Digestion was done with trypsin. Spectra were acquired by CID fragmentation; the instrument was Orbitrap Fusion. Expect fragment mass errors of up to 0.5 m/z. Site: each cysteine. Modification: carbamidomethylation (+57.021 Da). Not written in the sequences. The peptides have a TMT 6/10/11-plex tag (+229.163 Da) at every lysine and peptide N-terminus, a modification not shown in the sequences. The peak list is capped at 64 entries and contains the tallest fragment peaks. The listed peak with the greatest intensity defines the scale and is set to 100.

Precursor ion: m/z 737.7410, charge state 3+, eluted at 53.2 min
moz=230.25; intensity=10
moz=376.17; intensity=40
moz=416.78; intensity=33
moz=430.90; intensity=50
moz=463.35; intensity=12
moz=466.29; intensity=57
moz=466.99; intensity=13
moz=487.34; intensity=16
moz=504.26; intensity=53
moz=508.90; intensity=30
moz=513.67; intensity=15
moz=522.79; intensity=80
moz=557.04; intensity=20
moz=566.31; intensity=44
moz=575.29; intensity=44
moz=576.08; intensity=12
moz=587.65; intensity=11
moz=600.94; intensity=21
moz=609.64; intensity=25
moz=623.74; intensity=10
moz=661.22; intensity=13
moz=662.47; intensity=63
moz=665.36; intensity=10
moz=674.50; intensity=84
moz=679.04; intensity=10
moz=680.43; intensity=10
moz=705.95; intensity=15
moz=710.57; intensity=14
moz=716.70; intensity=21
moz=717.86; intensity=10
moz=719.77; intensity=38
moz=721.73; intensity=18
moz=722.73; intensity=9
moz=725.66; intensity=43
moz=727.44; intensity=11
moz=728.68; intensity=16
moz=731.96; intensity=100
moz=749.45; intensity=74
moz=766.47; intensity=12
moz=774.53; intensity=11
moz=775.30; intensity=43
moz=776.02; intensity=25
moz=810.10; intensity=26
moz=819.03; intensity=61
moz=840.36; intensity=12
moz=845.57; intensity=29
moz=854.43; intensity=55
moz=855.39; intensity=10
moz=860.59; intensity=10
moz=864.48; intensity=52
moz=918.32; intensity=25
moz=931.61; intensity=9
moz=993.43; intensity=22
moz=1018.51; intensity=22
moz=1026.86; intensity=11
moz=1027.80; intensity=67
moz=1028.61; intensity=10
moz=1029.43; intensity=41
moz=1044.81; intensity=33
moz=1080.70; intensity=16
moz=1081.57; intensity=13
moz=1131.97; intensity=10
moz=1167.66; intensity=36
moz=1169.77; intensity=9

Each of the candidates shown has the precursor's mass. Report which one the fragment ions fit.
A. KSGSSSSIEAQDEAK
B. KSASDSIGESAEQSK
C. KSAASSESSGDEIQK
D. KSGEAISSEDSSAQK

Option D. Matched b and y ions per candidate: 9 for A, 8 for B, 7 for C and 25 for D.

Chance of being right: 0.99
Matched peaks: 674.50 (b2 or b9²⁺), 522.79 (b6²⁺), 749.45 (y5), 662.47 (y4), 819.03 (b12²⁺), 466.29 (b5²⁺), 854.43 (b13²⁺), 504.26 (y2), 864.48 (y6), 430.90 (b4²⁺), 575.29 (y3), 566.31 (b7²⁺), 775.30 (b11²⁺), 376.17 (y1), 1167.66 (y9), 1044.81 (b6), 845.57 (b13-H2O²⁺), 810.10 (b12-H2O²⁺), 993.43 (y7), 600.94 (b8-H2O²⁺), 1080.70 (y8), 487.34 (y2-NH3), 1081.57 (y8 isotope), 766.47 (b11-H2O²⁺), 587.65 (b1), 665.36 (b9-H2O²⁺), 860.59 (b4), 931.61 (b5)